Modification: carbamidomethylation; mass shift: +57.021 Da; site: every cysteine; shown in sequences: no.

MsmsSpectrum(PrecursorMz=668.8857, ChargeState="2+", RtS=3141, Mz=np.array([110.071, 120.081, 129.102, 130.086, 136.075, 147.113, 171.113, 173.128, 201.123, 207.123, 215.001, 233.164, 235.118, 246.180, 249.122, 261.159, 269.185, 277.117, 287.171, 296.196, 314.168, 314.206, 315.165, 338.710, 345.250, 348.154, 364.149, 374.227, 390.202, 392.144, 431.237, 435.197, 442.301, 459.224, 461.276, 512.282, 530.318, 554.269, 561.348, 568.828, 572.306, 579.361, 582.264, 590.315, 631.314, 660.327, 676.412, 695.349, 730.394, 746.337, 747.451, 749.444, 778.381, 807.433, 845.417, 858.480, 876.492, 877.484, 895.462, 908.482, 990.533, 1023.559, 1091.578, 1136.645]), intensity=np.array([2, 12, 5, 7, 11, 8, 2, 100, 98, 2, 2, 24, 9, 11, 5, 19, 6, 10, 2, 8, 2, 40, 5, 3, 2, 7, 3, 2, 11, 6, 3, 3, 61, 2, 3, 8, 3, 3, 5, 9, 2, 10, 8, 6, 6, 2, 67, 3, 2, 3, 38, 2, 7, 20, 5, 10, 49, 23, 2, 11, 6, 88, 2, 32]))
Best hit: SIIFEAPHPVVK
Confidence in the match: confident, 99%
Theoretical neutral mass: 1335.7551 Da; Precursor mass error: +1.3 ppm; Cleavages seen: 10 of 11
Assigned peaks: 110.07 is Imm-H, 120.08 is Imm-F, 129.10 is y1-H2O, 130.09 is y1-NH3, 147.11 is y1, 173.13 is a2, 201.12 is b2, 207.12 is internal PH-CO, 233.16 is internal IF-CO, 235.12 is internal PH, 246.18 is y2, 249.12 is internal FE-CO, 261.16 is internal IF, 277.12 is internal FE, 296.20 is b3-H2O, 314.21 is b3, 338.71 is y6^2, 345.25 is y3, 348.15 is internal FEA, 374.23 is y7^2, 390.20 is internal IFE, 431.24 is internal PHPV, 435.20 is internal EAPH, 442.30 is y4, 461.28 is b4, 512.28 is y9^2, 568.83 is y10^2, 572.31 is b5-H2O, 579.36 is y5, 590.32 is b5, 676.41 is y6, 747.45 is y7, 858.48 is y8-H2O, 876.49 is y8, 895.46 is b8, 1023.56 is y9, 1091.58 is b10, 1136.65 is y10

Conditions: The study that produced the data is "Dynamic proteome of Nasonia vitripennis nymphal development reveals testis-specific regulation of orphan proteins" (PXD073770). The origin of the sample is Nasonia vitripennis. Digest: trypsin. MS/MS acquired on Q Exactive HF.